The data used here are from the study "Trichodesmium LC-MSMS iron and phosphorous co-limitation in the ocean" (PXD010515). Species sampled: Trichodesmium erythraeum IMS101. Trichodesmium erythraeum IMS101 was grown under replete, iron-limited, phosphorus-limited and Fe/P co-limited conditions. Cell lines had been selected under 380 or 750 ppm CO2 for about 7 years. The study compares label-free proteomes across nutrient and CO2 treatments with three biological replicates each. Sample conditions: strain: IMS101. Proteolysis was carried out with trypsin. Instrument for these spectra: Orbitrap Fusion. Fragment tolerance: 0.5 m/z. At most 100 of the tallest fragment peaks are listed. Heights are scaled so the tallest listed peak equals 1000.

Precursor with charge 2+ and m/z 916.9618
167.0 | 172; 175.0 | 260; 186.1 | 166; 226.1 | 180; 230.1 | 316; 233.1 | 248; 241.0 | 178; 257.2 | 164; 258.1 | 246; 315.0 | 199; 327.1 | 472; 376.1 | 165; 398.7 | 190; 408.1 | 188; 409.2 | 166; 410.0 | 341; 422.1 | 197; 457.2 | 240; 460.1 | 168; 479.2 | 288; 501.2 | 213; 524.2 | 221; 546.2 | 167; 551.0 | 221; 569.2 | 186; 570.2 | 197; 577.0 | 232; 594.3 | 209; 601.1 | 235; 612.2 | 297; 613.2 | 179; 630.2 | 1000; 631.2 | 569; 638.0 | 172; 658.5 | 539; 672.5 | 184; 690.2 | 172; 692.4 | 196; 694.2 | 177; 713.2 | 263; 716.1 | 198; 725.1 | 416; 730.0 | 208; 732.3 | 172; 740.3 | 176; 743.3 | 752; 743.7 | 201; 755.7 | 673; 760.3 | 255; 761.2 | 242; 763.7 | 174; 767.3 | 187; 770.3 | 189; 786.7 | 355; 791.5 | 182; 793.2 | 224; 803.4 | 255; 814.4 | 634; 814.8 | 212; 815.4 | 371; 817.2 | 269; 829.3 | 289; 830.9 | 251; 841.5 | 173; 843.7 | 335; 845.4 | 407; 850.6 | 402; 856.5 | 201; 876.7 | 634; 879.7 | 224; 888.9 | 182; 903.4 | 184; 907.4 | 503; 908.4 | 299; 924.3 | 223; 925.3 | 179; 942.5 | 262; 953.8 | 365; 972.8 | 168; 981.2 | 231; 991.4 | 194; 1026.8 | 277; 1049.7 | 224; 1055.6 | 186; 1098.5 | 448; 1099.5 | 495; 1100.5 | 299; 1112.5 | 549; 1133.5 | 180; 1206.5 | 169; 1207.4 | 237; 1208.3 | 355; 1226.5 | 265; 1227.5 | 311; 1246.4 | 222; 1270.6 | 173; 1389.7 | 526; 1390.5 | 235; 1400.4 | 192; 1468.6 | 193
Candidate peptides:
1. QESVYNGLQALPSAAER (prob. 99%)
Theoretical neutral mass: 1831.9064 Da; Explained intensity: 23%; Bonds covered: 10 of 16; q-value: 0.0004; Measured neutral mass: 1831.909 Da
Fragment assignments:
  175.0 y1
  230.1 a2
  241.0 b2-NH3
  258.1 b2
  327.1 b3-H2O
  630.2 y6
  743.3 y7
  760.3 b7-H2O
  814.4 y8
  942.5 y9
  991.4 a9
  1055.6 y10
  1112.5 y11
  1226.5 y12
  1389.7 y13
  1390.5 y13 iso1